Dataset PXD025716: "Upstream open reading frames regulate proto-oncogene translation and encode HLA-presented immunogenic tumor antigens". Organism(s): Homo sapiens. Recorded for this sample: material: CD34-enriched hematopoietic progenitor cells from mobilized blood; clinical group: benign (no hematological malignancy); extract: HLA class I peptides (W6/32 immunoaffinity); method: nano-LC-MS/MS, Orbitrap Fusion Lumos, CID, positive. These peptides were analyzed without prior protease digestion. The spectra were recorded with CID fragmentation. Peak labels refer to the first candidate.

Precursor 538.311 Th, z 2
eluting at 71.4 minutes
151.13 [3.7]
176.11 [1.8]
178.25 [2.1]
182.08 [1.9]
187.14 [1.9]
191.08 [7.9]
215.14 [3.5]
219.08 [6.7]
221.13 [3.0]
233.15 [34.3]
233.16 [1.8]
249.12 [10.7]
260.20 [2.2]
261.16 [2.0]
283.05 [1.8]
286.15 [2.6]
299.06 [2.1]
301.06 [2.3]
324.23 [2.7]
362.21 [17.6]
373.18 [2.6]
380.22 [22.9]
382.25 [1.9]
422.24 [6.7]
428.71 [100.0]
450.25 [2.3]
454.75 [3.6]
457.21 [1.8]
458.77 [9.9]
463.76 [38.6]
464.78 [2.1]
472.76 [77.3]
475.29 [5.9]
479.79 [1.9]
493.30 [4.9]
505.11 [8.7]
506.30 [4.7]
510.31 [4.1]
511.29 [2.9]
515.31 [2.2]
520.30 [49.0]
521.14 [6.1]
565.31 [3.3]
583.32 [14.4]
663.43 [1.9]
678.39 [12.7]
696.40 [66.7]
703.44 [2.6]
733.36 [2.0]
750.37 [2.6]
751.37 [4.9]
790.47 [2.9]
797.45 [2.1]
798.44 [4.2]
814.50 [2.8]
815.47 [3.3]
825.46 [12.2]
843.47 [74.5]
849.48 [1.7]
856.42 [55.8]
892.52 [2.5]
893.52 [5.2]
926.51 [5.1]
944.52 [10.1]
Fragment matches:
y2-H2O 215.14
internal FT-CO 221.13
y2 233.15
internal LF-CO 233.16
internal FT 249.12
internal LF 261.16
b2 286.15
internal PLL 324.23
y3-H2O 362.21
b3 373.18
y3 380.22
b7++ 422.24
b8-H2O++ 463.76
y8-H2O++ 464.78
b8++ 472.76
y4-H2O 475.29
y4 493.30
b5-H2O 565.31
b5 583.32
b6-H2O 678.39
b6 696.40
y6 703.44
y7 790.47
b7-H2O 825.46
b7 843.47
b8-H2O 926.51
b8 944.52
Sequences that fit:
#1 ERSPLLFTL (99%)
Mods: none | Bond coverage: 6 of 8 | Species: Homo sapiens | Precursor neutral mass: 1074.607 Da